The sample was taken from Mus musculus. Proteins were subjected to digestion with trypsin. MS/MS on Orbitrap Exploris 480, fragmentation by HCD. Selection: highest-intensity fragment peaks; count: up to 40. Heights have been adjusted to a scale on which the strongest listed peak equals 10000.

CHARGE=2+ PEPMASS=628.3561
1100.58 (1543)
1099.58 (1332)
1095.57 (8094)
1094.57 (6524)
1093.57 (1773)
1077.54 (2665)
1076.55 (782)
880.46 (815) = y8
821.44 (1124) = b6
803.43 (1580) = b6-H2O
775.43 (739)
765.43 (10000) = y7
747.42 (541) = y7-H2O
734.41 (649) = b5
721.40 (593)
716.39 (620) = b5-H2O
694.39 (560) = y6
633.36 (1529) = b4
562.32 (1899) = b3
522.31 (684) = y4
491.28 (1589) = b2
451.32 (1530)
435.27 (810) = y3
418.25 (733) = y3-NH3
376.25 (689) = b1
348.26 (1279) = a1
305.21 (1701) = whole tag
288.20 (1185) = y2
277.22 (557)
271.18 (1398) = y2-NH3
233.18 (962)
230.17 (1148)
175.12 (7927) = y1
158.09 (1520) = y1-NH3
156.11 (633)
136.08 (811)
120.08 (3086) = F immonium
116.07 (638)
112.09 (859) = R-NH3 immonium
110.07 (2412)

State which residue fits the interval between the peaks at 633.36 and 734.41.
Gap 101.05: threonine (T), residue mass 101.05.

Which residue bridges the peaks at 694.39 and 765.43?
The gap amounts to 71.04; the matching residue is alanine (A) at residue mass 71.04.

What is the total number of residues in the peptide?
Peptide length = 9 residues.

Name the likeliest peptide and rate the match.
(+304.21)-ADAATSFLR
ID confidence: 0.99

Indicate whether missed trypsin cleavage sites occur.
It has none.

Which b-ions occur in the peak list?
b1, b2, b3, b4, b5 and b6.